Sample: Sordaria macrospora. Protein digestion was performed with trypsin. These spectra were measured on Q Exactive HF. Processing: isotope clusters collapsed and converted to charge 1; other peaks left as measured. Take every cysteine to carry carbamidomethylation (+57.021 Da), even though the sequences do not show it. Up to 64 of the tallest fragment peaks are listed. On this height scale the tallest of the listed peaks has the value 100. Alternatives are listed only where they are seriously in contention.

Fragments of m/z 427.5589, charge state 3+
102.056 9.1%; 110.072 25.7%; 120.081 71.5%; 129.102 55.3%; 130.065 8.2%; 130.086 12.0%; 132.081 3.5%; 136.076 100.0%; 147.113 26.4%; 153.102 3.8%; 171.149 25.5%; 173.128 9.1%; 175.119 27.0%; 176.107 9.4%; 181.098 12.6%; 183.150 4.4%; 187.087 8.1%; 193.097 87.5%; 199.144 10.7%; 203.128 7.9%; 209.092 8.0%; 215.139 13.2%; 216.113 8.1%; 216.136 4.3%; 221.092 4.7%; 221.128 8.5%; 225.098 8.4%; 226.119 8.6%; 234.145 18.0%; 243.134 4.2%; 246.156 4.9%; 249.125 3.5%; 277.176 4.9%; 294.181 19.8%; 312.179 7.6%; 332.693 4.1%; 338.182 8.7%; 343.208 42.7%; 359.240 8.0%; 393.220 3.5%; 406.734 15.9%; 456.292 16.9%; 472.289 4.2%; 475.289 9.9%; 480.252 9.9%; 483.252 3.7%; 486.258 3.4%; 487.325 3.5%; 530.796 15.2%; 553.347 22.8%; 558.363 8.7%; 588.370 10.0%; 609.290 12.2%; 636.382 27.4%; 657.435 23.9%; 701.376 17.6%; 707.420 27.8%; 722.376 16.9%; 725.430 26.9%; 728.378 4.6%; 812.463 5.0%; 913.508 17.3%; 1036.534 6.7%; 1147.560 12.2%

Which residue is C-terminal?
Lysine, K.

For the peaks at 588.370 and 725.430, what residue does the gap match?
They sit 137.060 apart, and that matches histidine (H) (residue mass 137.059).

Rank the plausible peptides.
1) GYFTSHLAAVSK, 99%

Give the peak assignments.
147.113 y1, 234.145 y2, 475.289 y5, 588.370 y6, 725.430 y7, 812.463 y8, 406.734 y8++, 913.508 y9, 530.796 y10++, 221.092 b2, 129.102 y1-H2O, 130.086 y1-NH3, 216.136 y2-H2O, 707.420 y7-H2O, 193.097 a2, 221.128 int FT-CO, 225.098 int SH, 249.125 int FT, 338.182 int SHL, 110.072 H immonium, 120.081 F immonium, 136.076 Y immonium